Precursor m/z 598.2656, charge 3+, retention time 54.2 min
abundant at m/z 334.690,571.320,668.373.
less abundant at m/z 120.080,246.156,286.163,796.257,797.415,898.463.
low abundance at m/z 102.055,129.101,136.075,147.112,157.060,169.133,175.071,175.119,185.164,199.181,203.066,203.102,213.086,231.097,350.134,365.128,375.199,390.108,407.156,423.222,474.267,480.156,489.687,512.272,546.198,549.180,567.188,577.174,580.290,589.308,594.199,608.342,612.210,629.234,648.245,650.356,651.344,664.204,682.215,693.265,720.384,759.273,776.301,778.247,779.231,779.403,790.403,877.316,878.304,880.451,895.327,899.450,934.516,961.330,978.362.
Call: SDFGC(cam)DNVTEPPVEAR (confident)
Formula: C74H113N21O29S
Theoretical neutral mass: 1791.7734 Da
Error: +0.9 ppm
Share of listed intensity explained: 85%
Bonds covered: 14 of 15
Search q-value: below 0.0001
Protein match: Plastid transcriptionally active 6 (KIW84_052575, A0A9D5AFF5)
Protein positions: 184-199
Residues the ladder does not order: S1-D2
Matched peaks:
- y1, 175.119
- y2, 246.156
- y3, 375.199
- y4, 474.267
- y5, 571.320
- y5++, 286.163
- y6, 668.373
- y6++, 334.690
- y7, 797.415
- y8, 898.463
- b2, 203.066
- b3, 350.134
- b4, 407.156
- b5, 567.188
- b6, 682.215
- b7, 796.257
- b8, 895.327
- y6-H2O, 650.356
- y6-NH3, 651.344
- y7-H2O, 779.403
- y8-H2O, 880.451
- b5-H2O, 549.180
- b6-H2O, 664.204
- b7-H2O, 778.247
- b7-NH3, 779.231
- b8-H2O, 877.316
- b8-NH3, 878.304
- b9-H2O, 978.362
- a2, 175.071
- internal TE-CO, 203.102
- internal TE-H2O, 213.086
- internal TE, 231.097
- internal FGC(cam), 365.128
- internal C(cam)DN, 390.108
- internal EPPV, 423.222
- internal DFGC(cam), 480.156
- E immonium, 102.055
- F immonium, 120.080

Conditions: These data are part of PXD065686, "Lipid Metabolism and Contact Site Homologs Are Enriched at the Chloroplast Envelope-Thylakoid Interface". Biological source: Lathyrus oleraceus. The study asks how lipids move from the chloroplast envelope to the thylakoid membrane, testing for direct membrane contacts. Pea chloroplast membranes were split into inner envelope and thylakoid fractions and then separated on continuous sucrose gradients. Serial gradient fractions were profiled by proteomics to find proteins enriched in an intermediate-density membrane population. Protease used: trypsin. Mass spectrometer: Orbitrap Eclipse.